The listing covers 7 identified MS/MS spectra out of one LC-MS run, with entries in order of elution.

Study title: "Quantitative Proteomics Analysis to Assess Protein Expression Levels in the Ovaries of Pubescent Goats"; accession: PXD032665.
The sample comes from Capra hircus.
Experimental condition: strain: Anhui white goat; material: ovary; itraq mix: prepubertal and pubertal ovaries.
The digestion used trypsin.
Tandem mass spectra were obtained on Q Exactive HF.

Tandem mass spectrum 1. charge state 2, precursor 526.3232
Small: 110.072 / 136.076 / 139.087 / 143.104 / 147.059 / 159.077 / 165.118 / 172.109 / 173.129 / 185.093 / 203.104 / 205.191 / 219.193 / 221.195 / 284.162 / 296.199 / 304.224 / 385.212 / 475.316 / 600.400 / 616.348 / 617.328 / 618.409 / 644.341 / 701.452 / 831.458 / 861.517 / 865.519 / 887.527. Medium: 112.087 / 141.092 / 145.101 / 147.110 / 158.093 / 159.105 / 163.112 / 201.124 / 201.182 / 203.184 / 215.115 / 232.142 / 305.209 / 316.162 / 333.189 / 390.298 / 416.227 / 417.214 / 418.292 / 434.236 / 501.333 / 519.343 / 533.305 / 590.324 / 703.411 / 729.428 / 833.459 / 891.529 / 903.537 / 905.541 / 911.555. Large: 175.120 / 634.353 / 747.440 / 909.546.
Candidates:
  [+304.2054]-ITVTTGR - 99%
Fragment ions: 112.087 (R-NH3 immonium) | 158.093 (y(1)-NH3) | 159.077 (internal TG) | 173.129 (internal TV-CO) | 175.120 (y(1)) | 185.093 (internal TT-H2O) | 201.124 (internal TV) | 203.104 (internal TT) | 215.115 (y(2)-NH3) | 232.142 (y(2)) | 316.162 (y(3)-NH3) | 333.189 (y(3)) | 390.298 (a(1)) | 416.227 (y(4)-H2O) | 417.214 (y(4)-NH3) | 418.292 (b(1)) | 434.236 (y(4)) | 501.333 (b(2)-H2O) | 519.343 (b(2)) | 533.305 (y(5)) | 600.400 (b(3)-H2O) | 616.348 (y(6)-H2O) | 617.328 (y(6)-NH3) | 618.409 (b(3)) | 634.353 (y(6)) | 701.452 (b(4)-H2O)

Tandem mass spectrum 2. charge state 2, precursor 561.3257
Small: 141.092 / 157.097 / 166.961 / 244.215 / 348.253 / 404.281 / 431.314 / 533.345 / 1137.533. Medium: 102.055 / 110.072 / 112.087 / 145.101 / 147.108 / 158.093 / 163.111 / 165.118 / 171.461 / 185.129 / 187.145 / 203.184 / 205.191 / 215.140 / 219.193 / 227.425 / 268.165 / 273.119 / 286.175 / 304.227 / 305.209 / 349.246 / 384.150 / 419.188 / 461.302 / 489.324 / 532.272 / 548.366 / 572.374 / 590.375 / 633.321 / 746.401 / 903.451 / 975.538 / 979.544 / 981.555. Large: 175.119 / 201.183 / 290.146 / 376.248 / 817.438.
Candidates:
  [+304.2054]-AITLEDR - 99%
Fragment ions: 102.055 (E immonium) | 112.087 (R-NH3 immonium) | 158.093 (y(1)-NH3) | 175.119 (y(1)) | 273.119 (y(2)-NH3) | 290.146 (y(2)) | 348.253 (a(1)) | 376.248 (b(1)) | 419.188 (y(3)) | 532.272 (y(4)) | 572.374 (b(3)-H2O) | 590.375 (b(3)) | 633.321 (y(5)) | 746.401 (y(6))

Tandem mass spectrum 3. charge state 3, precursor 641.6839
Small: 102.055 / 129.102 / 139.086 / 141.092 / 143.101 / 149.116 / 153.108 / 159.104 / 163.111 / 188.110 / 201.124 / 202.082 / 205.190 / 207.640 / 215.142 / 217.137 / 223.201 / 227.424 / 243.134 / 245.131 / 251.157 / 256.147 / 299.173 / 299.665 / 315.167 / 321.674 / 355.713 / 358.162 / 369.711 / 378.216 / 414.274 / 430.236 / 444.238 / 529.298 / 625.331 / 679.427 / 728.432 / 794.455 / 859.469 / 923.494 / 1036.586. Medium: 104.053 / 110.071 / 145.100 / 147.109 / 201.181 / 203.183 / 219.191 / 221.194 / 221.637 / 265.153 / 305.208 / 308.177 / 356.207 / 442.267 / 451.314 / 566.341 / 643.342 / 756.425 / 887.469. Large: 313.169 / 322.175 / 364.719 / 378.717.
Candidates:
  [+304.2054]-HSNLMLEDLDK[+304.2054] - 99%
Fragment ions: 102.055 (E immonium) | 104.053 (M immonium) | 110.071 (H immonium) | 202.082 (internal SN) | 217.137 (internal LM-CO) | 221.637 (b(1)²⁺) | 243.134 (internal LE) | 245.131 (internal LM) | 256.147 (b(2)-H2O²⁺) | 265.153 (b(2)²⁺) | 305.208 (tag ion) | 313.169 (b(3)-H2O²⁺) | 315.167 (internal SNL) | 322.175 (b(3)²⁺) | 369.711 (b(4)-H2O²⁺) | 378.717 (b(4)²⁺) | 414.274 (a(1)) | 442.267 (b(1)) | 444.238 (b(5)²⁺) | 451.314 (y(1)) | 529.298 (b(2)) | 566.341 (y(2)) | 625.331 (b(3)-H2O) | 643.342 (b(3)) | 679.427 (y(3)) | 728.432 (a(4)) | 756.425 (b(4)) | 794.455 (y(4)) | 859.469 (a(5)) | 887.469 (b(5)) | 923.494 (y(5)) | 1036.586 (y(6))

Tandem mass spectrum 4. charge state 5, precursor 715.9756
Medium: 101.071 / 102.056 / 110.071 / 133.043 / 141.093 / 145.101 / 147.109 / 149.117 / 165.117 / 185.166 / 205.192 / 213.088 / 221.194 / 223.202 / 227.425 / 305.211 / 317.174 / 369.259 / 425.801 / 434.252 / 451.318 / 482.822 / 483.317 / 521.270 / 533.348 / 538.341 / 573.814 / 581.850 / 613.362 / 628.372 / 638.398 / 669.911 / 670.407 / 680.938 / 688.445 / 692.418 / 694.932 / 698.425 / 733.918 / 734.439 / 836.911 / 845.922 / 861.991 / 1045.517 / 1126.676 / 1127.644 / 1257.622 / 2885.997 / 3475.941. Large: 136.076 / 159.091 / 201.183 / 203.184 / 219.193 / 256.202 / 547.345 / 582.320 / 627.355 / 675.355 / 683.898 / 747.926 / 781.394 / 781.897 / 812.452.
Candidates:
  [+304.2054]-K[+304.2054]LNEC[+57.0215]LQEVYEPDWPGRDEASK[+304.2054] - 99%
Fragment ions: 101.071 (Q immonium) | 102.056 (E immonium) | 133.043 (C(cam) immonium) | 136.076 (Y immonium) | 159.091 (W immonium) | 213.088 (internal PD) | 305.211 (tag ion) | 369.259 (b(1)²⁺) | 425.801 (b(2)²⁺) | 451.318 (y(1)) | 482.822 (b(3)²⁺) | 521.270 (y(11)³⁺) | 538.341 (y(2)) | 547.345 (b(4)²⁺) | 573.814 (y(8)-NH3²⁺) | 582.320 (y(8)²⁺) | 627.355 (b(5)²⁺) | 675.355 (y(9)²⁺) | 683.898 (b(6)²⁺) | 747.926 (b(7)²⁺) | 781.394 (y(11)²⁺) | 781.897 (y(11)²⁺ iso1) | 812.452 (b(8)²⁺) | 836.911 (y(12)-H2O²⁺) | 845.922 (y(12)²⁺) | 861.991 (b(9)²⁺)

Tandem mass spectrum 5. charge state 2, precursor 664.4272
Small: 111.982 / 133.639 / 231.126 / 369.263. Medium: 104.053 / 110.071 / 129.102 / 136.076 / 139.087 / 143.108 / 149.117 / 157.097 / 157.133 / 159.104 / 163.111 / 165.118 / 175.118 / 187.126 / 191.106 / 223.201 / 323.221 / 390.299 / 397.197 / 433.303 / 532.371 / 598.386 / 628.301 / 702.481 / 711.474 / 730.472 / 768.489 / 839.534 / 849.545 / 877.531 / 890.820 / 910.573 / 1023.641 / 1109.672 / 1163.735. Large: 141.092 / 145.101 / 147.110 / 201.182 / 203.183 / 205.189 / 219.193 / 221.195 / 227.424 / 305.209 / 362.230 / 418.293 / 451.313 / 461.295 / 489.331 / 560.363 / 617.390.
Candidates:
  [+304.2054]-IAAGIFK[+304.2054] - 95%
Fragment ions: 305.209 (tag ion) | 390.299 (a(1)) | 418.293 (b(1)) | 433.303 (y(1)-H2O) | 451.313 (y(1)) | 489.331 (b(2)) | 532.371 (a(3)) | 560.363 (b(3)) | 598.386 (y(2)) | 617.390 (b(4)) | 702.481 (a(5)) | 711.474 (y(3)) | 730.472 (b(5)) | 768.489 (y(4)) | 839.534 (y(5)) | 849.545 (a(6)) | 877.531 (b(6)) | 910.573 (y(6))

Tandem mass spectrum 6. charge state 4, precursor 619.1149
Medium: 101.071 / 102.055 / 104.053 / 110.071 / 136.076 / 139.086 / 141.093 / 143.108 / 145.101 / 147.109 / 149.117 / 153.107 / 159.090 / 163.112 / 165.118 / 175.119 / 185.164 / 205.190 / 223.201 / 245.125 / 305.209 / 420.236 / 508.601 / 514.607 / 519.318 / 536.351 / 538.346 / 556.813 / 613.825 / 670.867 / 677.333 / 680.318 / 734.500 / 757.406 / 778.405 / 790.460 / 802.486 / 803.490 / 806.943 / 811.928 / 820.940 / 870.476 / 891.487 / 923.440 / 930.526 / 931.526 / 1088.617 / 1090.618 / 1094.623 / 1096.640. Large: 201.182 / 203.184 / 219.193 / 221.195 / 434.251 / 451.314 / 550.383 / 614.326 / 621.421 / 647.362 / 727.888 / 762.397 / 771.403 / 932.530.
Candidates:
  [+304.2054]-EMDK[+304.2054]DLNSVVIAVK[+304.2054] - 99%
Fragment ions: 102.055 (E immonium) | 104.053 (M immonium) | 305.209 (tag ion) | 434.251 (b(1)) | 451.314 (y(1)) | 550.383 (y(2)) | 556.813 (b(4)²⁺) | 614.326 (b(5)²⁺) | 621.421 (y(3)) | 670.867 (b(6)²⁺) | 680.318 (b(3)) | 727.888 (b(7)²⁺) | 734.500 (y(4)) | 762.397 (b(8)-H2O²⁺) | 771.403 (b(8)²⁺) | 811.928 (b(9)-H2O²⁺) | 820.940 (b(9)²⁺) | 870.476 (b(10)²⁺)

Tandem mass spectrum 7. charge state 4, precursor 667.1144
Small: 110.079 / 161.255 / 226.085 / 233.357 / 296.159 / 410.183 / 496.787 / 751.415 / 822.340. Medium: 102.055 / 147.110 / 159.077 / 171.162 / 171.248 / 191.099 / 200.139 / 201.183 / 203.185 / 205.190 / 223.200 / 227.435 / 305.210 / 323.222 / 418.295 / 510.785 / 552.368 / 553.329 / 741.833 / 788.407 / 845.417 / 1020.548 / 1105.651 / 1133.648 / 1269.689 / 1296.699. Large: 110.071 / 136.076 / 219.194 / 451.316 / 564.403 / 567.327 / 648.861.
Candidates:
  [+304.2054]-LRPMSMLYYDDGQNIIK[+304.2054] - 90%
Fragment ions: 136.076 (Y immonium) | 305.210 (tag ion) | 418.295 (b(1)) | 451.316 (y(1)) | 510.785 (b(6)²⁺) | 564.403 (y(2)) | 567.327 (b(7)²⁺) | 648.861 (b(8)²⁺) | 845.417 (b(11)²⁺) | 1105.651 (a(7)) | 1133.648 (b(7)) | 1296.699 (b(8))